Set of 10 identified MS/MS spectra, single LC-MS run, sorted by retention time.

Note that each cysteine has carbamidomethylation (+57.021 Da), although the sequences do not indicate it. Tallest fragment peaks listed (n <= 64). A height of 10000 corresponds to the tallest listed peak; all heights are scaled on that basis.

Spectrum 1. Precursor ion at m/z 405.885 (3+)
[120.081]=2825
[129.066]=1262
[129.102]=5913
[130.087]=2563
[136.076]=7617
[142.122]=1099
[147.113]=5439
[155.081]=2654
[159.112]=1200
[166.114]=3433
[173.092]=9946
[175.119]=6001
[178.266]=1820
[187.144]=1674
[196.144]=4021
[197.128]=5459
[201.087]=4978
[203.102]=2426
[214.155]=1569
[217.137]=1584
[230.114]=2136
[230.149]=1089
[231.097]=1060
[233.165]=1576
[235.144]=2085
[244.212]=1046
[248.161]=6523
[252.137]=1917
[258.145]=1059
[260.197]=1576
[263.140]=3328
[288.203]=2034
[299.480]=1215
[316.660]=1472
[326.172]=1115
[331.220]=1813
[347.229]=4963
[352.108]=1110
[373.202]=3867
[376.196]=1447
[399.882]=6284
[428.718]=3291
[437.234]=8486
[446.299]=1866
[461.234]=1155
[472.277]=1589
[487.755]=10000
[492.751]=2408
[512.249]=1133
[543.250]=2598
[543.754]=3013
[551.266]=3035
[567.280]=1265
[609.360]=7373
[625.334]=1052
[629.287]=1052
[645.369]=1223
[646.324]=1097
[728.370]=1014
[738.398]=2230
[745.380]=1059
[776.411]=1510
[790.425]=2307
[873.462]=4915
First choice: QITQLEGDRR
Est. probability: 99%
Calculated monoisotopic mass: 1214.6367 Da | Species: Mus musculus
Interpreted peaks:
[120.081]=2825 none
[129.066]=1262 none
[129.102]=5913 none
[130.087]=2563 none
[136.076]=7617 none
[142.122]=1099 none
[147.113]=5439 none
[155.081]=2654 none
[159.112]=1200 none
[166.114]=3433 y2++
[173.092]=9946 none
[175.119]=6001 y1+
[178.266]=1820 none
[187.144]=1674 none
[196.144]=4021 none
[197.128]=5459 none
[201.087]=4978 none
[203.102]=2426 none
[214.155]=1569 a2+
[217.137]=1584 none
[230.114]=2136 none
[230.149]=1089 none
[231.097]=1060 none
[233.165]=1576 none
[235.144]=2085 none
[244.212]=1046 none
[248.161]=6523 none
[252.137]=1917 y4++
[258.145]=1059 none
[260.197]=1576 none
[263.140]=3328 none
[288.203]=2034 none
[299.480]=1215 none
[316.660]=1472 y5++
[326.172]=1115 b3-NH3+
[331.220]=1813 y2+
[347.229]=4963 none
[352.108]=1110 none
[373.202]=3867 y6++
[376.196]=1447 none
[399.882]=6284 precursor-H2O+++
[428.718]=3291 y7-NH3++
[437.234]=8486 y7++
[446.299]=1866 none
[461.234]=1155 none
[472.277]=1589 none
[487.755]=10000 y8++
[492.751]=2408 none
[512.249]=1133 none
[543.250]=2598 none
[543.754]=3013 none
[551.266]=3035 none
[567.280]=1265 none
[609.360]=7373 none
[625.334]=1052 none
[629.287]=1052 none
[645.369]=1223 none
[646.324]=1097 none
[728.370]=1014 y6-NH3+
[738.398]=2230 none
[745.380]=1059 none
[776.411]=1510 none
[790.425]=2307 none
[873.462]=4915 y7+

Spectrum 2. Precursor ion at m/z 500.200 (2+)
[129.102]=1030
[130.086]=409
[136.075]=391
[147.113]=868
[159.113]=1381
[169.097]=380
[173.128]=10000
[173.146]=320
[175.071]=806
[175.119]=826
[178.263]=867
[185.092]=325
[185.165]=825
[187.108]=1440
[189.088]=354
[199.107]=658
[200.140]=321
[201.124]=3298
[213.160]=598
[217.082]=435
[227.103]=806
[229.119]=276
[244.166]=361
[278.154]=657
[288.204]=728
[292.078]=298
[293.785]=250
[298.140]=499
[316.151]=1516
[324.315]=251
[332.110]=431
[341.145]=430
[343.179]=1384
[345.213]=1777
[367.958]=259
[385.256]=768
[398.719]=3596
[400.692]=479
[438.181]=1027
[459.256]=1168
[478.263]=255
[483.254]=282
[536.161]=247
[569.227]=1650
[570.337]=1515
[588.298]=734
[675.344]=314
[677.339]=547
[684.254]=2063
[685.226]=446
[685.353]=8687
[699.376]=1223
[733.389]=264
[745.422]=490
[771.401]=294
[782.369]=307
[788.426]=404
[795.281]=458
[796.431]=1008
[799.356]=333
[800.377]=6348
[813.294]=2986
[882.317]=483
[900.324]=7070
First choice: VSEDMCMK
Est. probability: 99%
Calculated monoisotopic mass: 998.3871 Da | Species: Mus musculus
Interpreted peaks:
[129.102]=1030 y1-H2O+
[130.086]=409 y1-NH3+
[136.075]=391 none
[147.113]=868 y1+
[159.113]=1381 a2+
[169.097]=380 b2-H2O+
[173.128]=10000 none
[173.146]=320 none
[175.071]=806 none
[175.119]=826 none
[178.263]=867 none
[185.092]=325 none
[185.165]=825 none
[187.108]=1440 b2+
[189.088]=354 none
[199.107]=658 none
[200.140]=321 none
[201.124]=3298 none
[213.160]=598 none
[217.082]=435 none
[227.103]=806 none
[229.119]=276 none
[244.166]=361 none
[278.154]=657 y2+
[288.204]=728 none
[292.078]=298 none
[293.785]=250 none
[298.140]=499 b3-H2O+
[316.151]=1516 b3+
[324.315]=251 none
[332.110]=431 SED internal
[341.145]=430 none
[343.179]=1384 none
[345.213]=1777 none
[367.958]=259 none
[385.256]=768 none
[398.719]=3596 none
[400.692]=479 none
[438.181]=1027 y3+
[459.256]=1168 none
[478.263]=255 none
[483.254]=282 none
[536.161]=247 none
[569.227]=1650 y4+
[570.337]=1515 none
[588.298]=734 none
[675.344]=314 none
[677.339]=547 none
[684.254]=2063 y5+
[685.226]=446 none
[685.353]=8687 none
[699.376]=1223 none
[733.389]=264 none
[745.422]=490 none
[771.401]=294 none
[782.369]=307 none
[788.426]=404 none
[795.281]=458 y6-H2O+
[796.431]=1008 none
[799.356]=333 none
[800.377]=6348 none
[813.294]=2986 y6+
[882.317]=483 y7-H2O+
[900.324]=7070 y7+

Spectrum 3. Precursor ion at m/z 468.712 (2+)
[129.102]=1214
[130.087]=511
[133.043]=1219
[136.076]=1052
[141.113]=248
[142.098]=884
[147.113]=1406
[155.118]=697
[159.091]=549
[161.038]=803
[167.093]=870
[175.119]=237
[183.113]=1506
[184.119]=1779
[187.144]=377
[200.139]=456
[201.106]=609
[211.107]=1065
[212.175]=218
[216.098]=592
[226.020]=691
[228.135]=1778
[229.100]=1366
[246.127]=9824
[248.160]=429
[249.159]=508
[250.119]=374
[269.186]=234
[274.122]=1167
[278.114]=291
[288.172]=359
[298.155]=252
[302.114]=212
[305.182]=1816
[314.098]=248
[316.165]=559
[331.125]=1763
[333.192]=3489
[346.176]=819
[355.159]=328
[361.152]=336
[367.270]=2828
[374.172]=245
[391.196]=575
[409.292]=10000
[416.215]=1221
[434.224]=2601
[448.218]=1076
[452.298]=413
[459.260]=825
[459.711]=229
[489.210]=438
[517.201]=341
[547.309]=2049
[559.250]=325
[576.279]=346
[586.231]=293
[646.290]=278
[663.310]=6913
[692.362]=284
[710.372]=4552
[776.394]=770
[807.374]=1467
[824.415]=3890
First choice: CISQDWK
Est. probability: 90%
Calculated monoisotopic mass: 935.4171 Da | Species: Mus musculus
Interpreted peaks:
[129.102]=1214 y1-H2O+
[130.087]=511 y1-NH3+
[133.043]=1219 a1+
[136.076]=1052 none
[141.113]=248 none
[142.098]=884 none
[147.113]=1406 y1+
[155.118]=697 none
[159.091]=549 W immonium
[161.038]=803 none
[167.093]=870 none
[175.119]=237 none
[183.113]=1506 none
[184.119]=1779 none
[187.144]=377 none
[200.139]=456 none
[201.106]=609 none
[211.107]=1065 none
[212.175]=218 none
[216.098]=592 none
[226.020]=691 none
[228.135]=1778 none
[229.100]=1366 none
[246.127]=9824 a2+
[248.160]=429 none
[249.159]=508 none
[250.119]=374 none
[269.186]=234 none
[274.122]=1167 b2+
[278.114]=291 none
[288.172]=359 none
[298.155]=252 none
[302.114]=212 none
[305.182]=1816 none
[314.098]=248 none
[316.165]=559 y2-NH3+
[331.125]=1763 SQD internal
[333.192]=3489 y2+
[346.176]=819 none
[355.159]=328 none
[361.152]=336 b3+
[367.270]=2828 none
[374.172]=245 none
[391.196]=575 none
[409.292]=10000 none
[416.215]=1221 none
[434.224]=2601 none
[448.218]=1076 y3+
[452.298]=413 none
[459.260]=825 none
[459.711]=229 precursor-H2O++
[489.210]=438 b4+
[517.201]=341 SQDW internal
[547.309]=2049 none
[559.250]=325 y4-NH3+
[576.279]=346 y4+
[586.231]=293 b5-H2O+
[646.290]=278 none
[663.310]=6913 y5+
[692.362]=284 none
[710.372]=4552 none
[776.394]=770 y6+
[807.374]=1467 none
[824.415]=3890 none
Probably co-isolated: LNYIEGTK/2 at m/z 469.25, with 228.135: b2+, 248.160: y2+, 305.182: y3+, 391.196: b3+, 434.224: y4+, 547.309: y5+, 710.372: y6+, 824.415: y7+

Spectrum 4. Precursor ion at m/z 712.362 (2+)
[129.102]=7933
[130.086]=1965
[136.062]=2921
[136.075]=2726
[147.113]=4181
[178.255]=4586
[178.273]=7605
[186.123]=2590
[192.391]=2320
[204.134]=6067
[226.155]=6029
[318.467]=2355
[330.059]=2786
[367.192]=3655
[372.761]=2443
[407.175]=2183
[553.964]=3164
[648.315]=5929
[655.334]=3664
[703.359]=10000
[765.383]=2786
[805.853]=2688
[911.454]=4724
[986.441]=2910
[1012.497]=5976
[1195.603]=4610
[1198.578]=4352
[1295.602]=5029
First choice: KPWTAVDTSAYGK
Est. probability: 99%
Calculated monoisotopic mass: 1422.7143 Da | Species: Mus musculus
Interpreted peaks:
[129.102]=7933 y1-H2O+
[130.086]=1965 y1-NH3+
[136.062]=2921 none
[136.075]=2726 Y immonium
[147.113]=4181 y1+
[178.255]=4586 none
[178.273]=7605 none
[186.123]=2590 y2-H2O+
[192.391]=2320 none
[204.134]=6067 y2+
[226.155]=6029 b2+
[318.467]=2355 none
[330.059]=2786 none
[367.192]=3655 y3+
[372.761]=2443 none
[407.175]=2183 none
[553.964]=3164 none
[648.315]=5929 y12++
[655.334]=3664 none
[703.359]=10000 precursor-H2O++
[765.383]=2786 none
[805.853]=2688 none
[911.454]=4724 y9+
[986.441]=2910 none
[1012.497]=5976 y10+
[1195.603]=4610 none
[1198.578]=4352 y11+
[1295.602]=5029 y12+

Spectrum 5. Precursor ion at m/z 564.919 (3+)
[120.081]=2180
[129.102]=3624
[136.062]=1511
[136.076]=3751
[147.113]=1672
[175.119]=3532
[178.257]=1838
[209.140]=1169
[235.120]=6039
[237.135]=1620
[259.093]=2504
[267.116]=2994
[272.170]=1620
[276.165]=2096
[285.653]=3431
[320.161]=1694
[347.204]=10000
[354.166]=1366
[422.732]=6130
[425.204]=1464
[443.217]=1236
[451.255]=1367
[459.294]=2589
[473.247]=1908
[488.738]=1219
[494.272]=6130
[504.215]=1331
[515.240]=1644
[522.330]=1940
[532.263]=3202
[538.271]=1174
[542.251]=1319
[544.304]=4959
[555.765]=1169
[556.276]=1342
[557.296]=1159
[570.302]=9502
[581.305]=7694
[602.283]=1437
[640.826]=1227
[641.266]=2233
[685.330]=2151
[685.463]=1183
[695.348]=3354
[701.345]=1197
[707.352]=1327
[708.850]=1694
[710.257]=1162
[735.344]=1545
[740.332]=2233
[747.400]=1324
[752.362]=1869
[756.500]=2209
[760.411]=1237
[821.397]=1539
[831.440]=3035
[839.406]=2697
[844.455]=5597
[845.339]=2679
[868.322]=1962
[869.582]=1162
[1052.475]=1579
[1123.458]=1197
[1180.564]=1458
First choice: MYHGIQDYDPNSPR
Est. probability: 90%
Calculated monoisotopic mass: 1691.7362 Da | Species: Mus musculus
Interpreted peaks:
[120.081]=2180 none
[129.102]=3624 none
[136.062]=1511 none
[136.076]=3751 Y immonium
[147.113]=1672 none
[175.119]=3532 y1+
[178.257]=1838 none
[209.140]=1169 none
[235.120]=6039 none
[237.135]=1620 none
[259.093]=2504 none
[267.116]=2994 a2+
[272.170]=1620 y2+
[276.165]=2096 none
[285.653]=3431 y5++
[320.161]=1694 none
[347.204]=10000 none
[354.166]=1366 none
[422.732]=6130 none
[425.204]=1464 none
[443.217]=1236 none
[451.255]=1367 none
[459.294]=2589 none
[473.247]=1908 y4+
[488.738]=1219 none
[494.272]=6130 none
[504.215]=1331 none
[515.240]=1644 none
[522.330]=1940 none
[532.263]=3202 none
[538.271]=1174 none
[542.251]=1319 none
[544.304]=4959 none
[555.765]=1169 none
[556.276]=1342 none
[557.296]=1159 none
[570.302]=9502 y5+
[581.305]=7694 none
[602.283]=1437 b5+
[640.826]=1227 none
[641.266]=2233 none
[685.330]=2151 y6+
[685.463]=1183 none
[695.348]=3354 none
[701.345]=1197 none
[707.352]=1327 none
[708.850]=1694 none
[710.257]=1162 none
[735.344]=1545 none
[740.332]=2233 none
[747.400]=1324 none
[752.362]=1869 none
[756.500]=2209 none
[760.411]=1237 none
[821.397]=1539 none
[831.440]=3035 none
[839.406]=2697 none
[844.455]=5597 none
[845.339]=2679 none
[868.322]=1962 none
[869.582]=1162 none
[1052.475]=1579 none
[1123.458]=1197 b9+
[1180.564]=1458 none
Probably co-isolated: HPGSFDVVHVKDANGNSFATR/4 at m/z 564.53, with 235.120: b2+, 276.165: y2+, 347.204: y3+, 494.272: y4+, 581.305: y5+, 641.266: b6+, 695.348: y6+, 839.406: b8+, 1052.475: y10+

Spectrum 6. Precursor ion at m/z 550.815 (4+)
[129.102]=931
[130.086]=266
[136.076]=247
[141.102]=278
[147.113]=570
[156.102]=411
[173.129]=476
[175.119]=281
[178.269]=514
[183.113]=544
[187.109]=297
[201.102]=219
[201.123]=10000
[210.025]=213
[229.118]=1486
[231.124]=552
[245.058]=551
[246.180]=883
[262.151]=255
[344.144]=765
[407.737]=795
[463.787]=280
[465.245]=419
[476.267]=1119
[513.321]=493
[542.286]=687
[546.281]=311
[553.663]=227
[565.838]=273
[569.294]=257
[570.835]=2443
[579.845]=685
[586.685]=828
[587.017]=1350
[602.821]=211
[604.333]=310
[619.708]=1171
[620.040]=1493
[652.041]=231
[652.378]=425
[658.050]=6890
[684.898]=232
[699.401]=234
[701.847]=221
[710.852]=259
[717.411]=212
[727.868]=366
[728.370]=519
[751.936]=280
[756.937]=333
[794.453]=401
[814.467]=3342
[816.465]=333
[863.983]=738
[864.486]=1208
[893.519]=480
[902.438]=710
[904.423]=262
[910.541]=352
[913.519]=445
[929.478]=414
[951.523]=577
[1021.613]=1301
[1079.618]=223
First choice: DIDVVRPNIVKHPLTQEVK
Est. probability: 99%
Calculated monoisotopic mass: 2199.2376 Da | Species: Mus musculus
Interpreted peaks:
[129.102]=931 y1-H2O+
[130.086]=266 y1-NH3+
[136.076]=247 none
[141.102]=278 none
[147.113]=570 y1+
[156.102]=411 none
[173.129]=476 none
[175.119]=281 none
[178.269]=514 none
[183.113]=544 none
[187.109]=297 none
[201.102]=219 none
[201.123]=10000 a2+
[210.025]=213 none
[229.118]=1486 b2+
[231.124]=552 none
[245.058]=551 none
[246.180]=883 y2+
[262.151]=255 none
[344.144]=765 b3+
[407.737]=795 y7++
[463.787]=280 none
[465.245]=419 none
[476.267]=1119 y8++
[513.321]=493 none
[542.286]=687 b5+
[546.281]=311 none
[553.663]=227 y14+++
[565.838]=273 none
[569.294]=257 PLTQE internal
[570.835]=2443 none
[579.845]=685 none
[586.685]=828 y15+++
[587.017]=1350 y15+++ isotope
[602.821]=211 none
[604.333]=310 y5+
[619.708]=1171 y16+++
[620.040]=1493 y16+++ isotope
[652.041]=231 none
[652.378]=425 none
[658.050]=6890 y17+++
[684.898]=232 b12-H2O++
[699.401]=234 y6-H2O+
[701.847]=221 none
[710.852]=259 none
[717.411]=212 y6+
[727.868]=366 none
[728.370]=519 none
[751.936]=280 y13++
[756.937]=333 none
[794.453]=401 none
[814.467]=3342 y7+
[816.465]=333 none
[863.983]=738 none
[864.486]=1208 none
[893.519]=480 none
[902.438]=710 none
[904.423]=262 none
[910.541]=352 none
[913.519]=445 b16++
[929.478]=414 none
[951.523]=577 y8+
[1021.613]=1301 none
[1079.618]=223 y9+

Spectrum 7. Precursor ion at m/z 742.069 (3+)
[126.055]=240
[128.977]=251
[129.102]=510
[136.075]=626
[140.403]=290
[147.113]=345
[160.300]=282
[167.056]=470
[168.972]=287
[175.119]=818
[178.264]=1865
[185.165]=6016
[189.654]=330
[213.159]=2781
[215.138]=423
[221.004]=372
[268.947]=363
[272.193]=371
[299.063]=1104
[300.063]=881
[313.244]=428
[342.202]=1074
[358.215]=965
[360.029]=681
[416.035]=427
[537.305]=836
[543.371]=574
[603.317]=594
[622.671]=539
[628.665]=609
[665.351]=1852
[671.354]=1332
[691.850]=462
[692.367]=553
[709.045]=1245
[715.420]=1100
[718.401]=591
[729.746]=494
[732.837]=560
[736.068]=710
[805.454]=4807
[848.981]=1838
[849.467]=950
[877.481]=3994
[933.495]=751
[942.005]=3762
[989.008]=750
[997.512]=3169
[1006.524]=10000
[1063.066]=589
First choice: VIEEGSPAEKAGLLDGDRVLR
Est. probability: 90%
Calculated monoisotopic mass: 2223.1859 Da | Species: Mus musculus
Interpreted peaks:
[126.055]=240 none
[128.977]=251 none
[129.102]=510 none
[136.075]=626 none
[140.403]=290 none
[147.113]=345 none
[160.300]=282 none
[167.056]=470 none
[168.972]=287 none
[175.119]=818 y1+
[178.264]=1865 none
[185.165]=6016 a2+
[189.654]=330 none
[213.159]=2781 b2+
[215.138]=423 none
[221.004]=372 none
[268.947]=363 none
[272.193]=371 y4++
[299.063]=1104 none
[300.063]=881 none
[313.244]=428 none
[342.202]=1074 b3+
[358.215]=965 y6++
[360.029]=681 none
[416.035]=427 none
[537.305]=836 none
[543.371]=574 y4+
[603.317]=594 none
[622.671]=539 none
[628.665]=609 none
[665.351]=1852 none
[671.354]=1332 y19+++
[691.850]=462 none
[692.367]=553 none
[709.045]=1245 y20+++
[715.420]=1100 y6+
[718.401]=591 none
[729.746]=494 none
[732.837]=560 none
[736.068]=710 precursor-H2O+++
[805.454]=4807 y15++
[848.981]=1838 none
[849.467]=950 none
[877.481]=3994 y17++
[933.495]=751 y18-NH3++
[942.005]=3762 y18++
[989.008]=750 none
[997.512]=3169 y19-H2O++
[1006.524]=10000 y19++
[1063.066]=589 y20++

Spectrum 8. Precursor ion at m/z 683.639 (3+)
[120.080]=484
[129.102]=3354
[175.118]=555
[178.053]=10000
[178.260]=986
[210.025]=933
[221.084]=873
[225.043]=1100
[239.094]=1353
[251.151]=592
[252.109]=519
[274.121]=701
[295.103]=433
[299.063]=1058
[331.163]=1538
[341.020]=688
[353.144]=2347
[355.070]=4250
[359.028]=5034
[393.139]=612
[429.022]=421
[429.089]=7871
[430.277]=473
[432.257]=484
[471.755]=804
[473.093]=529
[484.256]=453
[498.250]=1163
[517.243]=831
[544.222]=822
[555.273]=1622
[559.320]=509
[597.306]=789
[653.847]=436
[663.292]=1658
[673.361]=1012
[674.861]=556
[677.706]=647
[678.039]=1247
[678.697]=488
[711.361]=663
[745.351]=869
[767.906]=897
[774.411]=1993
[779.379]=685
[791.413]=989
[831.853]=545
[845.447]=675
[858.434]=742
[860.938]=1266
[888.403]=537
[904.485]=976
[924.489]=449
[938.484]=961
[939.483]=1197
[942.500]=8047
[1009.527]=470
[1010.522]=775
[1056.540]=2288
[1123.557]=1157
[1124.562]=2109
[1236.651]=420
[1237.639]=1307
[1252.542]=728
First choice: ICIGESHGSEMDVSDLGSR
Est. probability: 90%
Calculated monoisotopic mass: 2047.8939 Da | Species: Mus musculus
Interpreted peaks:
[120.080]=484 none
[129.102]=3354 none
[175.118]=555 y1+
[178.053]=10000 none
[178.260]=986 none
[210.025]=933 none
[221.084]=873 none
[225.043]=1100 none
[239.094]=1353 none
[251.151]=592 none
[252.109]=519 none
[274.121]=701 b2+
[295.103]=433 none
[299.063]=1058 none
[331.163]=1538 none
[341.020]=688 none
[353.144]=2347 none
[355.070]=4250 none
[359.028]=5034 none
[393.139]=612 none
[429.022]=421 none
[429.089]=7871 none
[430.277]=473 none
[432.257]=484 y4+
[471.755]=804 none
[473.093]=529 none
[484.256]=453 none
[498.250]=1163 none
[517.243]=831 none
[544.222]=822 none
[555.273]=1622 none
[559.320]=509 none
[597.306]=789 none
[653.847]=436 none
[663.292]=1658 none
[673.361]=1012 none
[674.861]=556 none
[677.706]=647 none
[678.039]=1247 none
[678.697]=488 none
[711.361]=663 none
[745.351]=869 none
[767.906]=897 none
[774.411]=1993 none
[779.379]=685 none
[791.413]=989 none
[831.853]=545 y16++
[845.447]=675 none
[858.434]=742 none
[860.938]=1266 none
[888.403]=537 y17++
[904.485]=976 none
[924.489]=449 none
[938.484]=961 none
[939.483]=1197 none
[942.500]=8047 none
[1009.527]=470 none
[1010.522]=775 none
[1056.540]=2288 none
[1123.557]=1157 none
[1124.562]=2109 none
[1236.651]=420 none
[1237.639]=1307 none
[1252.542]=728 y12+
Probably co-isolated: SDKWIDIHNPATNEVVGR/3 at m/z 684.35, with 331.163: b3+, 430.277: y4+, 517.243: b4+, 559.320: y5+, 673.361: y6+, 745.351: b6+, 774.411: y7+, 845.447: y8+, 858.434: b7+, 942.500: y9+, 1056.540: y10+

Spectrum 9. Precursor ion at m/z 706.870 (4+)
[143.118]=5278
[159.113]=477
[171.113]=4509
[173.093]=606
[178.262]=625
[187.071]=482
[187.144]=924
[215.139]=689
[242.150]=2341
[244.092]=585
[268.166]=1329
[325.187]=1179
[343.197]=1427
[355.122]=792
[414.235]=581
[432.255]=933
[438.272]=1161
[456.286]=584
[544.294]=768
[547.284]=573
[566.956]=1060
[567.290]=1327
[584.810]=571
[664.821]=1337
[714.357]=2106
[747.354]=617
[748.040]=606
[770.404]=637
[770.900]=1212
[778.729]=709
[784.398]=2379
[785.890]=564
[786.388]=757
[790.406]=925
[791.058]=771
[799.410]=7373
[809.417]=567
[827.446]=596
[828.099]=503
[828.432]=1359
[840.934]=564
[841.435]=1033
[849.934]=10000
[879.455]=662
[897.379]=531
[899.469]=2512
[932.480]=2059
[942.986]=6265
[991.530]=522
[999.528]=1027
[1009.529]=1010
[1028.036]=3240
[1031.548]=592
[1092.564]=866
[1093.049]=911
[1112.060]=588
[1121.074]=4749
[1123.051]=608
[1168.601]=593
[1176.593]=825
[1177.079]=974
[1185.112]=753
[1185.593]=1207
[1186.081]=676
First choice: AVATLQGEGLSVTGIVCHVGKAEDREK
Est. probability: 99%
Calculated monoisotopic mass: 2823.4549 Da | Species: Mus musculus
Interpreted peaks:
[143.118]=5278 a2+
[159.113]=477 none
[171.113]=4509 b2+
[173.093]=606 AT internal
[178.262]=625 none
[187.071]=482 GE internal
[187.144]=924 TL-CO internal
[215.139]=689 TL internal
[242.150]=2341 b3+
[244.092]=585 GEG internal
[268.166]=1329 none
[325.187]=1179 b4-H2O+
[343.197]=1427 b4+
[355.122]=792 none
[414.235]=581 ATLQ internal
[432.255]=933 y3+
[438.272]=1161 b5-H2O+
[456.286]=584 b5+
[544.294]=768 none
[547.284]=573 y4+
[566.956]=1060 y15+++
[567.290]=1327 y15+++ isotope
[584.810]=571 y10++
[664.821]=1337 y11++
[714.357]=2106 y12++
[747.354]=617 y6+
[748.040]=606 none
[770.404]=637 b8+
[770.900]=1212 y13++
[778.729]=709 none
[784.398]=2379 none
[785.890]=564 none
[786.388]=757 none
[790.406]=925 y22+++
[791.058]=771 none
[799.410]=7373 y14++
[809.417]=567 b9-H2O+
[827.446]=596 none
[828.099]=503 y23+++
[828.432]=1359 y23+++ isotope
[840.934]=564 y15-H2O++
[841.435]=1033 y15-H2O++ isotope
[849.934]=10000 y15++
[879.455]=662 none
[897.379]=531 none
[899.469]=2512 y16++
[932.480]=2059 y8+
[942.986]=6265 y17++
[991.530]=522 none
[999.528]=1027 y18++
[1009.529]=1010 b11-H2O+
[1028.036]=3240 y19++
[1031.548]=592 y9+
[1092.564]=866 y20++
[1093.049]=911 none
[1112.060]=588 y21-H2O++
[1121.074]=4749 y21++
[1123.051]=608 none
[1168.601]=593 y10+
[1176.593]=825 y22-NH3++
[1177.079]=974 none
[1185.112]=753 y22++
[1185.593]=1207 none
[1186.081]=676 none

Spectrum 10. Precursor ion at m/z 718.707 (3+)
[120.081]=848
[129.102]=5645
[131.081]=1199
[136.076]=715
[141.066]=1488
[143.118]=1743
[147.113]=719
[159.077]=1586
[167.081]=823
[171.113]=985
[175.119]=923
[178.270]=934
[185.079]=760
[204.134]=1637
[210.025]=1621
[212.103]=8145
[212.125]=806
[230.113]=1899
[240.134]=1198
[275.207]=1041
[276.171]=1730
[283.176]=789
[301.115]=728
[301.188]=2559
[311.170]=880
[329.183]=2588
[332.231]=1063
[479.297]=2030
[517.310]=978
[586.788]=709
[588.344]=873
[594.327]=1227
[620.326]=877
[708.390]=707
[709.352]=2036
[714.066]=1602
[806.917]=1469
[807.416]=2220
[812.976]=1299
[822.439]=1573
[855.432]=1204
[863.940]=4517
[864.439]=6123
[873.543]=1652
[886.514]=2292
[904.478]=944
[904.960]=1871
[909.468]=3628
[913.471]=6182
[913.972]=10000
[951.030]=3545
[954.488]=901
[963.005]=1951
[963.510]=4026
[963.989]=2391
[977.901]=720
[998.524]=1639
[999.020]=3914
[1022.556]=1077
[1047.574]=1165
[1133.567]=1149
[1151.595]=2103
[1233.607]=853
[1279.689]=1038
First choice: GTAVVNGEFKELSLDDFKGK
Est. probability: 99%
Calculated monoisotopic mass: 2153.1004 Da
Interpreted peaks:
[120.081]=848 F immonium
[129.102]=5645 y1-H2O+
[131.081]=1199 a2+
[136.076]=715 none
[141.066]=1488 b2-H2O+
[143.118]=1743 AV-CO internal
[147.113]=719 y1+
[159.077]=1586 b2+
[167.081]=823 none
[171.113]=985 AV internal
[175.119]=923 none
[178.270]=934 none
[185.079]=760 none
[204.134]=1637 y2+
[210.025]=1621 none
[212.103]=8145 b3-H2O+
[212.125]=806 none
[230.113]=1899 b3+
[240.134]=1198 none
[275.207]=1041 none
[276.171]=1730 FK internal
[283.176]=789 none
[301.115]=728 NGE internal
[301.188]=2559 a4+
[311.170]=880 b4-H2O+
[329.183]=2588 b4+
[332.231]=1063 y3+
[479.297]=2030 y4+
[517.310]=978 none
[586.788]=709 none
[588.344]=873 none
[594.327]=1227 y5+
[620.326]=877 none
[708.390]=707 none
[709.352]=2036 y6+
[714.066]=1602 none
[806.917]=1469 y14++
[807.416]=2220 y14++ isotope
[812.976]=1299 none
[822.439]=1573 y7+
[855.432]=1204 y15-NH3++
[863.940]=4517 y15++
[864.439]=6123 y15++ isotope
[873.543]=1652 none
[886.514]=2292 none
[904.478]=944 none
[904.960]=1871 y16-NH3++
[909.468]=3628 y8+
[913.471]=6182 y16++
[913.972]=10000 y16++ isotope
[951.030]=3545 none
[954.488]=901 y17-NH3++
[963.005]=1951 y17++
[963.510]=4026 y17++ isotope
[963.989]=2391 none
[977.901]=720 none
[998.524]=1639 y18++
[999.020]=3914 none
[1022.556]=1077 y9+
[1047.574]=1165 none
[1133.567]=1149 none
[1151.595]=2103 y10+
[1233.607]=853 none
[1279.689]=1038 y11+

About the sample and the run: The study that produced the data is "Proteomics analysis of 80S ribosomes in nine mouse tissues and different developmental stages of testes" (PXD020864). Sample origin: Mus musculus. 80S monosomes isolated; proteins extracted in urea buffer, trypsin digested, desalted on tC18 Sep-Pak; nanoLC (Easy-nLC 1200, PepMap C18 trap and 25 cm analytical column) coupled to Orbitrap Fusion Lumos. The sample: material: kidney; time: adult; extract: 80S ribosome (monosome) proteins. Protease: trypsin. Instrument: Orbitrap Fusion Lumos, HCD.